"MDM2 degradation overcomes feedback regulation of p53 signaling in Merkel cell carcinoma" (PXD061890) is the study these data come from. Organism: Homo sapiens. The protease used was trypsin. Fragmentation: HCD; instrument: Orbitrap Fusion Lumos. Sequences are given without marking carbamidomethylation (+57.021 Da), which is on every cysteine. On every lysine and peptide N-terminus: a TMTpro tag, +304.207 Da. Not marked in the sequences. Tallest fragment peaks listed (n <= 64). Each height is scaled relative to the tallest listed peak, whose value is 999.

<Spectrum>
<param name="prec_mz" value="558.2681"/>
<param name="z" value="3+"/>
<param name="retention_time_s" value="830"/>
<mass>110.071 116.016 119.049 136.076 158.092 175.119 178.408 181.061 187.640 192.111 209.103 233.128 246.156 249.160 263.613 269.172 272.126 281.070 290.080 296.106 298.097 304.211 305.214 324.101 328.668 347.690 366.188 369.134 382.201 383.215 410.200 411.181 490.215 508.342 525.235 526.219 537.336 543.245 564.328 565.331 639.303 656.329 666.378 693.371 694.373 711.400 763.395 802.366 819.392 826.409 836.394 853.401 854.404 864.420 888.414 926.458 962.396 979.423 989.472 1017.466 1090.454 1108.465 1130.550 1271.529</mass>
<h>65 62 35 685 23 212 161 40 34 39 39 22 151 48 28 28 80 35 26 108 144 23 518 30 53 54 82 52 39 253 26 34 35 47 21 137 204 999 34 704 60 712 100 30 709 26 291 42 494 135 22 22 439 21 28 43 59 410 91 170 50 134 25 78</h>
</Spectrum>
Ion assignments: 110.071 = H immonium | 136.076 = Y immonium | 158.092 = y1-NH3 | 175.119 = y1 | 192.111 = y3^2 | 209.103 = int. HA | 246.156 = y2 | 263.613 = y4-NH3^2 | 272.126 = y4^2 | 290.080 = int. EC | 296.106 = int. CY-CO | 298.097 = int. CH | 305.214 = tag ion | 324.101 = int. CY | 328.668 = y5^2 | 366.188 = y3-NH3 | 369.134 = int. CHA | 383.215 = y3 | 410.200 = y6^2 | 411.181 = int. ICH | 490.215 = y7^2 | 525.235 = y4-H2O | 526.219 = y4-NH3 | 537.336 = a2 | 543.245 = y4 | 565.331 = b2 | 639.303 = y5-NH3 | 656.329 = y5 | 666.378 = a3 | 694.373 = b3 | 802.366 = y6-NH3 | 819.392 = y6 | 826.409 = a4 | 836.394 = b4-H2O | 854.404 = b4 | 962.396 = y7-NH3 | 979.423 = y7 | 989.472 = a5 | 1017.466 = b5 | 1090.454 = y8-H2O | 1108.465 = y8 | 1130.550 = b6 | 1271.529 = y9
Interpretation: PYECYICHAR (0.99)
PTMs: only the fixed ones; Monoisotopic mass: 1671.7822 Da; Share of listed intensity explained: 88%; Bonds covered: 9 of 9; Source protein: Transcriptional repressor CTCF (CTCF, P49711); Stretches of unproven order: none